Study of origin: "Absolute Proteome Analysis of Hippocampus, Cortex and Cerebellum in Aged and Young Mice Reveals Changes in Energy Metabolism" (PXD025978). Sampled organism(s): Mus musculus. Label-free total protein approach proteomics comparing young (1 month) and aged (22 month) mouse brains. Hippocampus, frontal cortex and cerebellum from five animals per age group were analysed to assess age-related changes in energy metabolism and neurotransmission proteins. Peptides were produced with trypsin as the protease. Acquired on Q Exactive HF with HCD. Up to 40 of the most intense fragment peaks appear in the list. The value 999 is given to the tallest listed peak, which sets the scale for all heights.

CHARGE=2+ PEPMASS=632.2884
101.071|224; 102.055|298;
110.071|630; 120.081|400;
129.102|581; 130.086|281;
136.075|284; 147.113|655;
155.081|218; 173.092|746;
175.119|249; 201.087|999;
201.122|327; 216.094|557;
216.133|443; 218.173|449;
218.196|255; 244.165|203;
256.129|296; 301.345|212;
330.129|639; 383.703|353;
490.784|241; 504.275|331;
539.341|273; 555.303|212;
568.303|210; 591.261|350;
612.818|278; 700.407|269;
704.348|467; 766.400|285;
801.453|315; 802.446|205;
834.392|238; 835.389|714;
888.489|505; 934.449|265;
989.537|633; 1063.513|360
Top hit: AEEVMLAEEDK (prob. 0.90)
Modifications: none
Chemical formula: C52H86N12O22S
Theoretical neutral mass: 1262.5700 Da
Error: -6.2 ppm
Explained intensity: 41%
Cleavages seen: 6 of 10
Order taken from the database: A1-E2, A7-D10
Fragment annotation:
101.071|224 (?); 102.055|298 (E immonium);
110.071|630 (?); 120.081|400 (?);
129.102|581 (y(1)-H2O); 130.086|281 (y(1)-NH3);
136.075|284 (?); 147.113|655 (y(1));
155.081|218 (?); 173.092|746 (a(2));
175.119|249 (?); 201.087|999 (b(2));
201.122|327 (?); 216.094|557 (?);
216.133|443 (?); 218.173|449 (?);
218.196|255 (?); 244.165|203 (?);
256.129|296 (?); 301.345|212 (?);
330.129|639 (b(3)); 383.703|353 (?);
490.784|241 (?); 504.275|331 (?);
539.341|273 (?); 555.303|212 (?);
568.303|210 (?); 591.261|350 (y(5));
612.818|278 (?); 700.407|269 (?);
704.348|467 (y(6)); 766.400|285 (?);
801.453|315 (?); 802.446|205 (?);
834.392|238 (?); 835.389|714 (y(7));
888.489|505 (?); 934.449|265 (y(8));
989.537|633 (?); 1063.513|360 (y(9))